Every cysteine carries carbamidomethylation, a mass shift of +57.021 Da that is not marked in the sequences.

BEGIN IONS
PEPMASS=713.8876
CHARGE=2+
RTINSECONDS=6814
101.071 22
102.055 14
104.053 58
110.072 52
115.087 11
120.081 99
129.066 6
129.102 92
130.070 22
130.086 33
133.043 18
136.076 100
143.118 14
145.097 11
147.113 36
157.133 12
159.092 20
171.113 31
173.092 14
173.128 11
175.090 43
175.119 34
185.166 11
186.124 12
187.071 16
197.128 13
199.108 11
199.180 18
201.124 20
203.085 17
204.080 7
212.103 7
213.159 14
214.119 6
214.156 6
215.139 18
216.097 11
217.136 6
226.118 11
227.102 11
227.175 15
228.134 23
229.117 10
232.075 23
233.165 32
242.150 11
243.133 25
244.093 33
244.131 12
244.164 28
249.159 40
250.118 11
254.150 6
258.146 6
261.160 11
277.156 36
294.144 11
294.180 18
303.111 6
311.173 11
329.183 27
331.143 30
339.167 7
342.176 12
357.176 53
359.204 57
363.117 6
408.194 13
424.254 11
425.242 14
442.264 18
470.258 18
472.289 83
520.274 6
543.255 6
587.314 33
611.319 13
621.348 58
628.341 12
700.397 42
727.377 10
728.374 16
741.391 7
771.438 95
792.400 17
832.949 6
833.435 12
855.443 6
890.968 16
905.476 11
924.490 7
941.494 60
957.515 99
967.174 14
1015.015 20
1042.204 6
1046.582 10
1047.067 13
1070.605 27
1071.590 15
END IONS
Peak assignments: {"175.119": "y1", "359.204": "y3", "472.289": "y4", "587.314": "y5", "700.397": "y6", "771.438": "y7", "957.515": "y8", "1070.605": "y9", "171.113": "b2", "228.134": "b3", "357.176": "b4", "470.258": "b5", "727.377": "b7", "342.176": "y3-NH3", "339.167": "b4-H2O", "143.118": "a2", "329.183": "a4", "442.264": "a5", "244.093": "int(GGE)", "102.055": "E immonium", "159.092": "W immonium"}
Interpretation: LGGELWALDIPSR
Estimated probability: 0.99
Mods: none | Formula: C65H103N17O19 | Calculated mass: 1425.7616 Da | Error: -0.7 ppm | Cleavages seen: 10 of 12 | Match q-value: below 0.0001

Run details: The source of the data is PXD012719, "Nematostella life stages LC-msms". Source species: Nematostella vectensis. Protein cleavage by trypsin. Fragmentation was carried out by HCD, with Q Exactive as the instrument.